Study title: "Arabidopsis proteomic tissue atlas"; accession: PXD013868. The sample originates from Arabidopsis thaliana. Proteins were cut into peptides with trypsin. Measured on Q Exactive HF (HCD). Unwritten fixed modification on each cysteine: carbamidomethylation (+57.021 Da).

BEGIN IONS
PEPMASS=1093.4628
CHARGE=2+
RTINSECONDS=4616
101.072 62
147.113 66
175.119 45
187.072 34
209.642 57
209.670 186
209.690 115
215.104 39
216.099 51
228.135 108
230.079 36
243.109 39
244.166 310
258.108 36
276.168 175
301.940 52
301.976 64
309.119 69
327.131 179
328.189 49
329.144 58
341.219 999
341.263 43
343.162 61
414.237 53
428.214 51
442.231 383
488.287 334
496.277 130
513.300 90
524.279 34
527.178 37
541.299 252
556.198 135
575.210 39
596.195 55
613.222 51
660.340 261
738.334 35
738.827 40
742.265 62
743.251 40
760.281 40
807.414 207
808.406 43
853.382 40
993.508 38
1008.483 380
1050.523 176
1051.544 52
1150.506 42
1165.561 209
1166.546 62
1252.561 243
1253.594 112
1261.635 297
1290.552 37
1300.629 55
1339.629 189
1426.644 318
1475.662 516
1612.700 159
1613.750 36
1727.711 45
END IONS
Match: ESQNDGESSSNGSVFGDFPPK picked at isotope +1
ID confidence: fairly confident, 90%
Modifications: none | Monoisotopic mass: 2183.9243 Da | Share of listed intensity explained: 36% | Bond coverage: 9 of 20 | Measured neutral mass: 2184.911 Da (M+1 peak)
Fragment ions: 147.113 y1 +K; 244.166 y2 +P; 341.219 y3 +P; 488.287 y4 +F; 660.340 y6 +GD; 807.414 y7 +F; 993.508 y9 +SV; 1050.523 y10 +G; 760.281 b7; 327.131 b3-H2O; 556.198 b5-H2O; 613.222 b6-H2O; 742.265 b7-H2O; 743.251 b7-NH3; 101.072 imm(Q)